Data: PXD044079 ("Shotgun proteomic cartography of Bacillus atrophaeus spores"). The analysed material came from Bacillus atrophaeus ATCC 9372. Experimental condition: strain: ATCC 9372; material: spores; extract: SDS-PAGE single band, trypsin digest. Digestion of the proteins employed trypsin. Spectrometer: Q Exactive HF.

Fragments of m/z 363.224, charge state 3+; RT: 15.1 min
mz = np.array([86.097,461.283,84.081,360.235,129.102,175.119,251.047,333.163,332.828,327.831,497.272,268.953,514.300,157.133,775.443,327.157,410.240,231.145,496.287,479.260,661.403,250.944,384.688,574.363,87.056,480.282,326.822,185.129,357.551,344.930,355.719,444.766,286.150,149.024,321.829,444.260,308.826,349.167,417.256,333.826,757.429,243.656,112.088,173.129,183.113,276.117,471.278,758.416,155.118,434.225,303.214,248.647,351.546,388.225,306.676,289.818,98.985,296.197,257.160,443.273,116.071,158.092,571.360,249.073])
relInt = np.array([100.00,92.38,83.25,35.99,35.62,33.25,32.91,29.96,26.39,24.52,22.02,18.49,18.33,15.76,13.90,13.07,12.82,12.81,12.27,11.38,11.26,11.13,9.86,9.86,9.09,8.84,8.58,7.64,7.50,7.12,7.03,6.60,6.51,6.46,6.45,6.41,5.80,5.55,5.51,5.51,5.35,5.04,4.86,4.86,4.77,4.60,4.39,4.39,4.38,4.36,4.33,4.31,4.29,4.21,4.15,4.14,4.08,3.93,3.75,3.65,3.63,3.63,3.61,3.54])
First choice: KALNSLTGKR
Reliability: 99%
PTMs: none
Chemical formula: C46H86N16O14
Calculated mass: 1086.6509 Da
Cleavages seen: 9 of 9
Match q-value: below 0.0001
Protein: Small ribosomal subunit protein uS3 (rpsC, A0ABM5M3U0)
Residues: 88-97
Taxon: Bacillus atrophaeus
Neutral mass: 1086.650 Da
Explained peaks: y1 at 175.119, y2 at 303.214, y3 at 360.235, y4 at 461.283, y4++ at 231.145, y5 at 574.363, y6 at 661.403, y7 at 775.443, y7++ at 388.225, y8++ at 444.766, y9++ at 480.282, b5 at 514.300, y1-NH3 at 158.092, y4-H2O at 443.273, y4-NH3 at 444.260, y7-H2O at 757.429, y7-NH3 at 758.416, y9-H2O++ at 471.278, b2-NH3 at 183.113, b3-NH3 at 296.197, b4-NH3 at 410.240, b5-H2O at 496.287, b5-NH3 at 497.272, b5-H2O++ at 248.647, precursor-NH3+++ at 357.551, internal-AL-CO at 157.133, internal-AL at 185.129, immonium K-NH3 at 84.081, immonium L/I at 86.097, immonium N at 87.056, immonium R-NH3 at 112.088